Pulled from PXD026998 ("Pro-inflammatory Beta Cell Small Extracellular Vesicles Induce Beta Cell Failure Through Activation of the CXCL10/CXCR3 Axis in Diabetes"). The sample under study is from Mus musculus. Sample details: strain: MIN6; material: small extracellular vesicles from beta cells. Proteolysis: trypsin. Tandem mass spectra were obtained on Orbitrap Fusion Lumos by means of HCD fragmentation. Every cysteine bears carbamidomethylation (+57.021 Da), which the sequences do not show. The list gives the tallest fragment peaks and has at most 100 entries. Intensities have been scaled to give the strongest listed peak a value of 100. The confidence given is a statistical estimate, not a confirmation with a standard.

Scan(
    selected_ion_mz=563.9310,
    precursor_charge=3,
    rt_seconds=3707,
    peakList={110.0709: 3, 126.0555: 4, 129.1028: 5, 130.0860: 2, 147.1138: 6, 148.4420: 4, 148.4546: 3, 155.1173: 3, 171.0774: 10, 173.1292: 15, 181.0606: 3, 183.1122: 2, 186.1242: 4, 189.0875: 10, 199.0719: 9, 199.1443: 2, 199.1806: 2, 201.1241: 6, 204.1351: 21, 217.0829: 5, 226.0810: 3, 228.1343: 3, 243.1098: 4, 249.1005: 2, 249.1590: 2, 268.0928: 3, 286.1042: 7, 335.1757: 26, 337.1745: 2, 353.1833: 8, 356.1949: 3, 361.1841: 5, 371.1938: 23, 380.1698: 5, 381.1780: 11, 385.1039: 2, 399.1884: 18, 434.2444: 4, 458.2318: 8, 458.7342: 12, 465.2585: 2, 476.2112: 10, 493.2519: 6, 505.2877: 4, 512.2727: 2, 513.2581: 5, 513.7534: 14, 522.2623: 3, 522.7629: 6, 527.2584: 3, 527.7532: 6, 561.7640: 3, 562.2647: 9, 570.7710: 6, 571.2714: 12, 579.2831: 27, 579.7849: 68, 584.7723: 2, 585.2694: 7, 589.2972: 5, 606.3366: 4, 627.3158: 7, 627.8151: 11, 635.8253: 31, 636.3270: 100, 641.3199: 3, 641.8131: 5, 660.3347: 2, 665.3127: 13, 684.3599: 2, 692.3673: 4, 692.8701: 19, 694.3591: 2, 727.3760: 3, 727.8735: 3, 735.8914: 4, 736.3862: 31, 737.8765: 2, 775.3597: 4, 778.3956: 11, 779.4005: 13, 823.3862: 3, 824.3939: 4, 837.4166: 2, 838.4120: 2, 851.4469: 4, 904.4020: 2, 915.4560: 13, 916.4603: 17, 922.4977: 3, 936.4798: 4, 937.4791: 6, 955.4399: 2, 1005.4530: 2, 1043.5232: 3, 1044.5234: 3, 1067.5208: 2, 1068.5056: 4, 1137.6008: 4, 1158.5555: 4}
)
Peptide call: GTPVAQMTEDAIDGER
How sure: 90%
Other candidates: -
Formula: C68H112N20O28S; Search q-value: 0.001; From protein: Complement C3 (C3, Q2UVX4); Taxon: Bos taurus; Termini: one end was not made by the enzyme
Fragment annotation:
| m/z | ion |
|---|---|
| 361.1841 | y3 +GER |
| 476.2112 | y4 +D |
| 589.2972 | y5 +I |
| 660.3347 | y6 +A |
| 775.3597 | y7 +D |
| 904.4020 | y8 +E |
| 1005.4530 | y9 +T |
| 228.1343 | a3 |